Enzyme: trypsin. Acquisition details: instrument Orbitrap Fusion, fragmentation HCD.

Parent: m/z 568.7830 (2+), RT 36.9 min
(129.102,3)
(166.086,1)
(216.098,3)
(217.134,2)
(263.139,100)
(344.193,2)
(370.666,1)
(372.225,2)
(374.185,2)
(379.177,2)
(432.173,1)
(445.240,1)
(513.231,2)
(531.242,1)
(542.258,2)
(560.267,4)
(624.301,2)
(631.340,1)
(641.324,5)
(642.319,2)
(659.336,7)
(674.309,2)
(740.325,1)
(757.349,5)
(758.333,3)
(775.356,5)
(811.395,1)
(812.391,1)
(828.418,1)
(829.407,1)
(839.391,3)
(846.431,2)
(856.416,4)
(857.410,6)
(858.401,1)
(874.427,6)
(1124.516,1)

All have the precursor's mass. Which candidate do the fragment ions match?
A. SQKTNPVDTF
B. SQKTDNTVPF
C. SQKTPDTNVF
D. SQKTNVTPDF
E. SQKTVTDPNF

B - SQKTDNTVPF. Matched b and y ions: 4 for A, 9 for B, 4 for C, 4 for D and 4 for E.

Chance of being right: 0.99
Ions assigned: y2 at 263.139, b8 at 874.427, b7-H2O at 757.349, b7 at 775.356, b8-H2O at 856.416, b5 at 560.267, b7-NH3 at 758.333, b2 at 216.098, a8 at 846.431, b7-H2O^2 at 379.177, b6 at 674.309, b5-H2O at 542.258, b3 at 344.193, int TDNT at 432.173, y1 at 166.086, b4 at 445.240